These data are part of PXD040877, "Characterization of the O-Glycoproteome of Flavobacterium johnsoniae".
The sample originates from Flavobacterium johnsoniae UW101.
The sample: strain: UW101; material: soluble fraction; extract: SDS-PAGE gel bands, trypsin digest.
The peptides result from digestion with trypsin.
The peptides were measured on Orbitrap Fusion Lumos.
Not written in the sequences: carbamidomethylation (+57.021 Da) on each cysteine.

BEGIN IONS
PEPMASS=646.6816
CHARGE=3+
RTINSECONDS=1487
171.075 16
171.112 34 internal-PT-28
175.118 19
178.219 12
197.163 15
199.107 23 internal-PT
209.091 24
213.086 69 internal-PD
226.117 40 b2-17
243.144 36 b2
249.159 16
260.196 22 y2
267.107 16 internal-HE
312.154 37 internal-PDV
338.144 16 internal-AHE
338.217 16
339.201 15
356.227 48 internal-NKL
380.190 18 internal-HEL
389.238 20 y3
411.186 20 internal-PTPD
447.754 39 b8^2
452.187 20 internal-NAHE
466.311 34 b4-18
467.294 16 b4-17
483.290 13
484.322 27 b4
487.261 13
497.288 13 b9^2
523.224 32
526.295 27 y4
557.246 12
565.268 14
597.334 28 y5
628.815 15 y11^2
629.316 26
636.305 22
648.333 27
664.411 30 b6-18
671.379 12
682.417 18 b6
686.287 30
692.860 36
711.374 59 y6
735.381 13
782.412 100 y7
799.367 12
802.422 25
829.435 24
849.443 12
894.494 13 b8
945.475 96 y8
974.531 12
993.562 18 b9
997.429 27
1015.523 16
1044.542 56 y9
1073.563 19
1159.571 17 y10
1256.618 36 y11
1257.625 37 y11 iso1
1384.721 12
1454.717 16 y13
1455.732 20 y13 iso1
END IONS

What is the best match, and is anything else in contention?
1. KNKLPTPDVYANAHELK - secure, 98%

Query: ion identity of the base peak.
You are looking at y7 at m/z 782.412, which corresponds to the last 7 residues (ANAHELK), charge 1+.